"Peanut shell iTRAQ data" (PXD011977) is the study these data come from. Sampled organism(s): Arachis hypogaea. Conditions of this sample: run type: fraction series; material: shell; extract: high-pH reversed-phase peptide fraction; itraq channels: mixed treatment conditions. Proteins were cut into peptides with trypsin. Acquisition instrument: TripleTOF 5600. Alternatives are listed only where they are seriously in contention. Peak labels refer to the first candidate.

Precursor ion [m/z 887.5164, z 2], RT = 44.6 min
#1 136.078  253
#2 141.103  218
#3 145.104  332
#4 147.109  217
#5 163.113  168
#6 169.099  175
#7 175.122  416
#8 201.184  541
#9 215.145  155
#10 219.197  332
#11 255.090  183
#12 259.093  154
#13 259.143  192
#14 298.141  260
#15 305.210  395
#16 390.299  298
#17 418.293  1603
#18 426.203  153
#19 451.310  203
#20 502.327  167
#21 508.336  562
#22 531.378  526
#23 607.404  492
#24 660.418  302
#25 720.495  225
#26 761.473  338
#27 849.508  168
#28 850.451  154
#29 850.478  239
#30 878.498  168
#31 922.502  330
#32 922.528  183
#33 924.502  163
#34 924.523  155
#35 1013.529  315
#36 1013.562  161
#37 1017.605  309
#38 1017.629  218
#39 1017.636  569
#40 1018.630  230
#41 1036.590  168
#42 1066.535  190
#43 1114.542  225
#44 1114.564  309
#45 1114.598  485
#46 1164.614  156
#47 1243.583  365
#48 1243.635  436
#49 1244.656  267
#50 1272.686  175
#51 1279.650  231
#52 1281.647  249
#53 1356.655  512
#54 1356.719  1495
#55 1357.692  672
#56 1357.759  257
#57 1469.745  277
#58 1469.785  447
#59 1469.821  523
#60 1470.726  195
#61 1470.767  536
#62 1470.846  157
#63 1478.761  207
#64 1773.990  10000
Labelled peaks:
136.078,Imm-Y
175.122,y1
259.143,y2-NH3
390.299,a1
418.293,b1
502.327,y4
531.378,b2
660.418,b3
761.473,b4
850.478,y8
878.498,precursor-H2O++
924.523,b5
1013.529,y9
1114.598,y10
1243.635,y11
1272.686,b9
1356.719,y12
Peptide candidates:
* [+304.2054]-ILETYGSGFLITR [near certain, 99%]
Modified residues: an iTRAQ 8-plex tag on the N-terminus
Molecular formula: C75[13C]7H132N19[15N]O23
Precursor error: +11.4 ppm
Bonds covered: 7 of 12
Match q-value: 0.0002
Precursor neutral mass: 1773.018 Da
Order not fixed by the main ion series: G6-F9, L10-T12